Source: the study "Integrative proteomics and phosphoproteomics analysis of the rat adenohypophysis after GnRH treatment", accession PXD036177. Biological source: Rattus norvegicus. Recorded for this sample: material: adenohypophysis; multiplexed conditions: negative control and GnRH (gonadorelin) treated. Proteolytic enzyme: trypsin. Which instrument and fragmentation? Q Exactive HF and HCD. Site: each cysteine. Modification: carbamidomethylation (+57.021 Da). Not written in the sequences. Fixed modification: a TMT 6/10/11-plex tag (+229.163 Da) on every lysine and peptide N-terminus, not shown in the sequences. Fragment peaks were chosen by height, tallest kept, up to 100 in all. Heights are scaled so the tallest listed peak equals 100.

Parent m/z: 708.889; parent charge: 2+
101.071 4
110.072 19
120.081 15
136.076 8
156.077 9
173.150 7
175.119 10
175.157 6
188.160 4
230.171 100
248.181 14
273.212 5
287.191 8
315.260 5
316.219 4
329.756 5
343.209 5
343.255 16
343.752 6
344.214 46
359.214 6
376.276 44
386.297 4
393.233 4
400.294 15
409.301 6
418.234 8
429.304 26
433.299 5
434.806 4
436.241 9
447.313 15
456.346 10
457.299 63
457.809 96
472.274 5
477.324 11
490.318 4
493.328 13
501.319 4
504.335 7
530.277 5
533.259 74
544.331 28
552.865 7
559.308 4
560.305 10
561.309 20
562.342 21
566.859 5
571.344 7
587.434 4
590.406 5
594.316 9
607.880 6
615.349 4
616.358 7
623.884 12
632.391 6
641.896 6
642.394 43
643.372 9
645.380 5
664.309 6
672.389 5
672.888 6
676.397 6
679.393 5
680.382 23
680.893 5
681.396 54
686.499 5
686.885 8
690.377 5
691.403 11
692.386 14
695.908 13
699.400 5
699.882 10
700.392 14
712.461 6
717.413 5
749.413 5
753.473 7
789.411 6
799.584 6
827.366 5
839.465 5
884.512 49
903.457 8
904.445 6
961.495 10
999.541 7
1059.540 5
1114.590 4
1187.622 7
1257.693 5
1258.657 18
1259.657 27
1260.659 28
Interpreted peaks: y1 +K = 376.276, y2 +T = 477.324, y3 +L = 590.406, y4 +Y = 753.473, y5 +M = 884.512, y6 +N(deam) = 999.541, b1 +G = 287.191, b2 +M = 418.234, b3 +N(deam) = 533.259, b5 +MY = 827.366, p-H2O++ = 699.882, Y immonium = 136.076, tag ion = 230.171
Leading candidate: GMN(deam)MYLTK
Probability: 99%
Modified residues: deamidation on N3
Chemical formula: C57[13C]8H107N11[15N]2O17S2
Theoretical neutral mass: 1415.7558 Da
Share of listed intensity explained: 25%
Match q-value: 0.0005
Protein match: Aminopeptidase (Npepps, F1M9V7)
Residues: 461-468
Protein's organism: Rattus norvegicus
Neutral mass: 1415.763 Da